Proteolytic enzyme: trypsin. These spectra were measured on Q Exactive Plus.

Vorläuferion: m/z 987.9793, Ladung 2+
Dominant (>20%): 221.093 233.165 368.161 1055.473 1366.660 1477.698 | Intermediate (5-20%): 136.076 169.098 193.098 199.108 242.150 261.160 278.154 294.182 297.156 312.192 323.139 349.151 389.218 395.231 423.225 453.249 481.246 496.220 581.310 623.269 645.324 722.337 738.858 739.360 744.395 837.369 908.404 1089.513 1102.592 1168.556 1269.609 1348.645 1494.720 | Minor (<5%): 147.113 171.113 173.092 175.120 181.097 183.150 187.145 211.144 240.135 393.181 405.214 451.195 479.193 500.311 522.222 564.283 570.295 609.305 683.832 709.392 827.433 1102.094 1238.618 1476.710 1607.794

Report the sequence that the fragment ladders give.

A neutral mass of 1973.944 Da follows from the precursor at m/z 987.9793 with charge 2+.

Stepping through the y ions from the C-terminus, beginning from water plus a proton (19.018):
y1 147.113: +128.095 = K
y2 278.154: +131.041 = M
y3 393.181: +115.027 = D
y4 522.222: +129.041 = E
y5 623.269: +101.047 = T
y6 722.337: +99.068 = V
y7 837.369: +115.032 = D
y8 908.404: +71.035 = A
y9 1055.473: +147.069 = F
y10 1168.556: +113.083 = L/I
y11 1269.609: +101.053 = T
y12 1366.660: +97.051 = P
y13 1494.720: +128.060 = Q
y14 1607.794: +113.074 = L/I
From the final y ion to the whole peptide (MH+): 367.16 = a gap, left open

The b series is read from the N-terminus and starts from a proton (1.007):
b2 221.093: +220.086 = a gap that fits G + Y (order open)
b3 368.161: +147.068 = F
b4 481.246: +113.085 = L/I
b5 609.305: +128.059 = Q

These singly charged ions give only part of the sequence: (220.086 Da)FLQPTLFADVTEDMK. Any L could be I.

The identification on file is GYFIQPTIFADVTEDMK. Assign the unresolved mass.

220.086: GY, 220.085 by calculation
Whole peptide: calculated 1973.944 Da, measured 1973.944.

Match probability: 99%
Assigned peaks:
- y1, 147.113
- y2, 278.154
- y3, 393.181
- y4, 522.222
- y5, 623.269
- y6, 722.337
- y7, 837.369
- y8, 908.404
- y9, 1055.473
- y10, 1168.556
- y11, 1269.609
- y12, 1366.660
- y12^2+, 683.832
- y13, 1494.720
- y14, 1607.794
- b2, 221.093
- b3, 368.161
- b4, 481.246
- b5, 609.305
- y12-H2O, 1348.645
- y13-H2O, 1476.710
- y13-NH3, 1477.698
- y13-H2O^2+, 738.858
- a2, 193.098
- a4, 453.249
- a5, 581.310
- int. PT-CO, 171.113
- int. PT-H2O, 181.097
- int. PT, 199.108
- int. FI-CO, 233.165
- int. IQ, 242.150
- int. FI, 261.160
- int. PTI-H2O, 294.182
- int. PTI, 312.192
- int. FIQ, 389.218
- int. PTIFAD, 645.324
- imm. Y, 136.076
- y13-H2O^2+ isotope, 739.360